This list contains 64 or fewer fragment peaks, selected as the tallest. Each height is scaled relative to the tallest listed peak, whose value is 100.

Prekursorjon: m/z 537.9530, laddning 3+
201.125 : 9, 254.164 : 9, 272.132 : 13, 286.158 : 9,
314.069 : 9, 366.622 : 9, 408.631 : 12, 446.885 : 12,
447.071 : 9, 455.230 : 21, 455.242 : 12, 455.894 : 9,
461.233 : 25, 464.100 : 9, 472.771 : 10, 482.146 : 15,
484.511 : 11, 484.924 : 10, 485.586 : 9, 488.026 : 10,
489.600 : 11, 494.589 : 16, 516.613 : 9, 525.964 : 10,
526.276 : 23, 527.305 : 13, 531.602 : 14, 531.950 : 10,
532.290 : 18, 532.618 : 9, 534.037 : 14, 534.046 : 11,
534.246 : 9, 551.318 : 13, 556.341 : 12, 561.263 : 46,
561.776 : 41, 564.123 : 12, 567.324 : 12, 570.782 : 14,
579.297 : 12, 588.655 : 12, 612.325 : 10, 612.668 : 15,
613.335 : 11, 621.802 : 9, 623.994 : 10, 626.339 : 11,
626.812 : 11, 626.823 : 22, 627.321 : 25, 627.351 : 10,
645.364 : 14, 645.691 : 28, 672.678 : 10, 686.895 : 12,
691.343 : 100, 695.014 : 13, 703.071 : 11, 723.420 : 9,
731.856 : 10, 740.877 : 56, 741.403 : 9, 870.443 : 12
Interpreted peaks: b(5)-H2O(2+) (272.13), p-H2O(3+) (531.95), b(5) (561.26), b(11)(2+) (626.81), y(11)(2+) (627.35), b(12)(2+) (691.34), b(13)-H2O(2+) (731.86), b(13)(2+) (740.88)
Interpretation: SDRTTPTDKHIEVL, 90%
Mods: none
Chemical formula: C68H114N20O25
Calculated monoisotopic mass: 1610.8264 Da
Protein match: Sterol carrier protein 2 (Scp2, P32020)
Protein's organism: Mus musculus
Residues the ladder does not order: S1-R3, P6-I11

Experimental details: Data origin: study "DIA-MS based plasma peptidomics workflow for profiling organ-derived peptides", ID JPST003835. Organism(s): Mus musculus. Recorded for this sample: material: liver; extract: endogenous peptide extract. The peptides were not produced by a protease digestion step. What were the spectra measured on? timsTOF HT.